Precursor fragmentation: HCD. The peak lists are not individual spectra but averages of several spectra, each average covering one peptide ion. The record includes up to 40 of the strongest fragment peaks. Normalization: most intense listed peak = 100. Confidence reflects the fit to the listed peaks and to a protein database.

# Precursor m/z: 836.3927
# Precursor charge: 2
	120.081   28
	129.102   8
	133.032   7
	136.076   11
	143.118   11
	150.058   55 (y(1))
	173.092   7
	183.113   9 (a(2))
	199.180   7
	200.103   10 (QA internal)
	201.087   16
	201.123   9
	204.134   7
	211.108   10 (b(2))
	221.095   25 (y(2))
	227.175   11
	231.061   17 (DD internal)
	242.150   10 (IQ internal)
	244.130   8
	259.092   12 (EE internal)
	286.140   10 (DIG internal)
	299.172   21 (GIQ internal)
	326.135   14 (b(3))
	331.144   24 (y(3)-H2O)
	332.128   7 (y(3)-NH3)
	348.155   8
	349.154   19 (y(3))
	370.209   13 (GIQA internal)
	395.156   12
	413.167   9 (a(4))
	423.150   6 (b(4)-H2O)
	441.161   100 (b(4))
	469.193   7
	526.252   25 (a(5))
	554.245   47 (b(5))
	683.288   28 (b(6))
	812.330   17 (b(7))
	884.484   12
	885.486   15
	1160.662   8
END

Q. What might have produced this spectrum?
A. Q(pyro)VDDLEELDIGIQAM (confidence 0.99)

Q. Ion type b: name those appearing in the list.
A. b2, b3, b4, b5, b6 and b7.

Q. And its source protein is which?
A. Regulator of ribonuclease activity A (rraA, P0A8R0), residues 98 to 112.